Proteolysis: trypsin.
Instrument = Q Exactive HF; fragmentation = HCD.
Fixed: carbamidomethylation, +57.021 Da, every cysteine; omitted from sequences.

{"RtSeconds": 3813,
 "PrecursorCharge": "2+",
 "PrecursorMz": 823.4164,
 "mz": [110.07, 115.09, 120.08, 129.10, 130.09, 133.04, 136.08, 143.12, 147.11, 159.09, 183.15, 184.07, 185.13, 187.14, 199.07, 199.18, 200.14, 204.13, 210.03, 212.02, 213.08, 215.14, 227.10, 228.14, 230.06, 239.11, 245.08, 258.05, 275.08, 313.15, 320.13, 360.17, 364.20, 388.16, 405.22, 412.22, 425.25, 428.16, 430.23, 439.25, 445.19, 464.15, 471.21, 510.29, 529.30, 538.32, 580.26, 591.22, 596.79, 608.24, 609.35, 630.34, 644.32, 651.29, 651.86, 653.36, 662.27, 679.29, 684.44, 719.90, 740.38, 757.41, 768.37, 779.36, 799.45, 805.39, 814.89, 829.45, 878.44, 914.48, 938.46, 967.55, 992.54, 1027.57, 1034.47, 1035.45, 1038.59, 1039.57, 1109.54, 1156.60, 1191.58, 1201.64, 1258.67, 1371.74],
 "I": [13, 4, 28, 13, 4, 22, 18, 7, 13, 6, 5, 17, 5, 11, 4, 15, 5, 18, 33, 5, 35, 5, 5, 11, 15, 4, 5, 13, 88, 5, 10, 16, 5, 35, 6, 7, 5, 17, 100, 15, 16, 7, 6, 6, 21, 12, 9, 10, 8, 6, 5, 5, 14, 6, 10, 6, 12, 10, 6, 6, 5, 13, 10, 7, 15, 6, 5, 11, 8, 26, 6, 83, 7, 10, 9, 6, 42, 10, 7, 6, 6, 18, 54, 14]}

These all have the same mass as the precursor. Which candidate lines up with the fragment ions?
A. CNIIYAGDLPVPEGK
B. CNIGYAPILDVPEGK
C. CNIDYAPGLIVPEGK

B (CNIGYAPILDVPEGK).

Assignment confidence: confident, 99%
Explained peaks: y4 at 430.23; b2 at 275.08; y9 at 967.55; y12 at 1258.67; y10 at 1038.59; b3 at 388.16; a1 at 133.04; y5 at 529.30; y2 at 204.13; imm. Y at 136.08; y11 at 1201.64; b4-NH3 at 428.16; b4 at 445.19; a3 at 360.17; PILD internal at 439.25; y6 at 644.32; y13 at 1371.74; y1-H2O at 129.10; b2-NH3 at 258.05; y7 at 757.41; y1 at 147.11; b6-NH3 at 662.27; NI internal at 228.14; b5-NH3 at 591.22; b6 at 679.29; a5 at 580.26; y4-H2O at 412.22; IGYA internal at 405.22; b5 at 608.24; a6 at 651.29; y7-NH3 at 740.38; p-NH3²⁺ at 814.89; NI-CO internal at 200.14; PE internal at 227.10; y1-NH3 at 130.09